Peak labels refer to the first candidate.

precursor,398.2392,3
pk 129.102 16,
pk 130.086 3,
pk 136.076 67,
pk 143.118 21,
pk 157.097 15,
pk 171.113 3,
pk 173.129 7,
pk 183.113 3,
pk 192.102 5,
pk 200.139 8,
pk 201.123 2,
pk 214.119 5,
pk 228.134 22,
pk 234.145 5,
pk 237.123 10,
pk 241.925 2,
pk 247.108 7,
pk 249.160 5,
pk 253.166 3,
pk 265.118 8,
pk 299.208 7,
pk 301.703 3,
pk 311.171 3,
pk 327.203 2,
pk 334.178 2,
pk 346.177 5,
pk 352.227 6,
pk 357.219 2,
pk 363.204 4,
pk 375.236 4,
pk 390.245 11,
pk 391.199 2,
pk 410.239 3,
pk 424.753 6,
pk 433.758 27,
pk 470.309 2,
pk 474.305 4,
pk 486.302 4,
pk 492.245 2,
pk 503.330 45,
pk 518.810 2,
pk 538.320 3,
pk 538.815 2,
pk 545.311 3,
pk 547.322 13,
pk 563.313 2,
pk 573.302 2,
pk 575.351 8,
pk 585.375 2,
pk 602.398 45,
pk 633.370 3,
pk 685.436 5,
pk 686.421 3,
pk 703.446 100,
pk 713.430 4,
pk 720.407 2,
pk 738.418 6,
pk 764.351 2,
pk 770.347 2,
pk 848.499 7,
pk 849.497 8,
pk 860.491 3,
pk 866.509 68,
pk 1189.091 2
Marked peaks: y6 at 703.446, y7 at 866.509, immonium Y at 136.076, y4 at 503.330, y5 at 602.398, y7++ at 433.758, int. GGI at 228.134, int. GI-CO at 143.118, a2 at 129.102, b2 at 157.097, y10++ at 547.322, y3 at 390.245, int. YT-CO at 237.123, int. YT at 265.118, y7-H2O isotope at 849.497, y7-H2O at 848.499, a4 at 299.208, int. YT-H2O at 247.108, int. TV-CO at 173.129, y6++ at 352.227, y7-H2O++ at 424.753, y6-H2O at 685.436, b3 at 214.119, y2 at 234.145, y4-NH3 at 486.302, y10-H2O++ at 538.320, int. TV-H2O at 183.113, y1-NH3 at 130.086, y6-NH3 at 686.421, int. GI at 171.113, y5++ at 301.703, b4 at 327.203, int. GGIY at 391.199, int. TV at 201.123, int. TVIR at 470.309, y9++ at 518.810, y5-NH3 at 585.375, b6-H2O at 573.302, int. GIY at 334.178
Putative IDs:
1) VGGIYTVIRSK, 0.99
Formula: C54H93N15O15 | Precursor error: -1.5 ppm | Bonds covered: 9 of 10 | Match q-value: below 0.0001 | Measured neutral mass: 1191.696 Da | Residues whose order the peaks leave open: S10-K11

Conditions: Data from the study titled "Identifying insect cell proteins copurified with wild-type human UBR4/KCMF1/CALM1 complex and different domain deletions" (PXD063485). The sample was prepared from Trichoplusia ni. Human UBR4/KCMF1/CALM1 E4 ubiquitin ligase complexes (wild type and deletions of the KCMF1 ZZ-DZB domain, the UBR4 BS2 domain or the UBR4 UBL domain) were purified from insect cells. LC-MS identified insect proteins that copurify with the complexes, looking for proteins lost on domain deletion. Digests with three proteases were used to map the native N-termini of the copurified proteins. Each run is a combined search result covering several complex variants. Digestion was done with trypsin. Fragmentation by HCD; spectra measured on Orbitrap Exploris 480.